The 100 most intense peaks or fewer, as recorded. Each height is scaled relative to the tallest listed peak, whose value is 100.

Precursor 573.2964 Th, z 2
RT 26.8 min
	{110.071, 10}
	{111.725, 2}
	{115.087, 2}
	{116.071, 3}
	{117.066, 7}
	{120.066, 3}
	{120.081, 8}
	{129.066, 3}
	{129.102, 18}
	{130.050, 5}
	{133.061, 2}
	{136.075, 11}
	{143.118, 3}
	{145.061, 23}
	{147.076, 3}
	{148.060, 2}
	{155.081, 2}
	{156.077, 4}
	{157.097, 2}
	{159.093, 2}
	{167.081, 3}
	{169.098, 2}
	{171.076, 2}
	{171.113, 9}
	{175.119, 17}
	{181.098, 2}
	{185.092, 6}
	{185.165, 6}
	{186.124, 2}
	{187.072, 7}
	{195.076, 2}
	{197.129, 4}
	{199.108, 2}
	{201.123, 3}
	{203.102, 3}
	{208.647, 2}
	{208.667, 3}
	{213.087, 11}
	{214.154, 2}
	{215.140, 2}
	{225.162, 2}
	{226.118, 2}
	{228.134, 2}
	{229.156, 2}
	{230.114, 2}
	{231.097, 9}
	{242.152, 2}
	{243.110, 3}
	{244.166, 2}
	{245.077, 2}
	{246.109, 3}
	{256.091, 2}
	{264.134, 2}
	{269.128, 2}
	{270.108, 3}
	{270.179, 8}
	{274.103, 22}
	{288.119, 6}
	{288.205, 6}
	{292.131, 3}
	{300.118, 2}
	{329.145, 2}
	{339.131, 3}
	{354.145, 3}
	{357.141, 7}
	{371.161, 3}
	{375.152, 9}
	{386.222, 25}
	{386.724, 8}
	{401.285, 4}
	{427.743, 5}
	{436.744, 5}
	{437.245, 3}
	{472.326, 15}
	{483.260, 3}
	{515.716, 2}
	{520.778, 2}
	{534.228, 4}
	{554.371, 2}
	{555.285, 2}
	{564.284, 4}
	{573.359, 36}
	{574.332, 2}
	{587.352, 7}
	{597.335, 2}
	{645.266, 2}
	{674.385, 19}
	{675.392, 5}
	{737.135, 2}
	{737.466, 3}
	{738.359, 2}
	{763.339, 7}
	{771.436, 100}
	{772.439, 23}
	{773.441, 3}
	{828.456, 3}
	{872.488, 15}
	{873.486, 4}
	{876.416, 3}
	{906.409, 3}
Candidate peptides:
  SGETPSDALLR (confidence 99%)
Modifications: none | Chemical formula: C47H80N14O19 | Monoisotopic mass: 1144.5724 Da | Error: +5.1 ppm | Bond coverage: 9 of 10 | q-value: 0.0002 | Observed mass: 1144.578 Da | Stretches of unproven order: S1-G2
Ions assigned: 175.119 y1; 288.205 y2; 401.285 y3; 472.326 y4; 587.352 y5; 674.385 y6; 771.436 y7; 386.222 y7^2; 872.488 y8; 436.744 y8^2; 145.061 b2; 274.103 b3; 375.152 b4; 427.743 y8-H2O^2; 520.778 y10-H2O^2; 256.091 b3-H2O; 357.141 b4-H2O; 117.066 a2; 246.109 a3; 564.284 parent-H2O^2; 157.097 int(PS-CO); 167.081 int(PS-H2O); 171.113 int(TP-CO); 181.098 int(TP-H2O); 185.092 int(PS); 187.072 int(GE); 199.108 int(TP); 203.102 int(ET-CO); 213.087 int(ET-H2O); 231.097 int(ET); 270.108 int(GET-H2O); 288.119 int(GET); 300.118 int(PSD); 386.724 y7^2 M+1; 437.245 y8^2 M+1; 675.392 y6 M+1; 772.439 y7 M+1; 773.441 y7 M+2; 873.486 y8 M+1

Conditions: Digestion: trypsin. Instrument used: Q Exactive. Fragmentation used: HCD.